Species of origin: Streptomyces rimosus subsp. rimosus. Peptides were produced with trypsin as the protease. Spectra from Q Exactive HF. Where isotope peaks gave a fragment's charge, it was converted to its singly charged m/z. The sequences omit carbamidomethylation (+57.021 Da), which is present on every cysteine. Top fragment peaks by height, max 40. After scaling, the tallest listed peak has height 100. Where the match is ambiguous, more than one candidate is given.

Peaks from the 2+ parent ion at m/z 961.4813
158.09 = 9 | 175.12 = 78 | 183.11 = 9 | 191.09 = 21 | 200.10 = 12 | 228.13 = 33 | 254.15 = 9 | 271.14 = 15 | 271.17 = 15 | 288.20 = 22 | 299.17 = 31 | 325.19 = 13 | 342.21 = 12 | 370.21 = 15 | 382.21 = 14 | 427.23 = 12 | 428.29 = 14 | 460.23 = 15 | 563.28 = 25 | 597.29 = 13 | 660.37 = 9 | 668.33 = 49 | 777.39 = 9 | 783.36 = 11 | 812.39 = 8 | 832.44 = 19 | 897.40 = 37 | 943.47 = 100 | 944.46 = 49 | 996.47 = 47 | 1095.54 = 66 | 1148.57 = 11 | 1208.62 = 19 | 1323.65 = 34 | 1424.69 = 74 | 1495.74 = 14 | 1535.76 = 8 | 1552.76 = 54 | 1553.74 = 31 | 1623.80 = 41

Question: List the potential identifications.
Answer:
* GAVAAGATDIVVNDAHGPMR (prob. 99%)

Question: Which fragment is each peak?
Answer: {"y1": 175.12, "y4": 460.23, "y5": 597.29, "y6": 668.33, "y7": 783.36, "y8": 897.40, "y9": 996.47, "y10": 1095.54, "y11": 1208.62, "y12": 1323.65, "y13": 1424.69, "y14": 1495.74, "y15": 1552.76, "y16": 1623.80, "y16(2+)": 812.39, "b3": 228.13, "b4": 299.17, "b5": 370.21, "b6": 427.23, "y1-NH3": 158.09, "a5": 342.21, "internal-AAG": 200.10, "internal-AAGA": 271.14}

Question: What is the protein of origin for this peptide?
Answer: D-aminopeptidase (dppA2, A0ABY3YW69), residues 45 to 64.

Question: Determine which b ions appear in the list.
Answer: b3, b4, b5 and b6.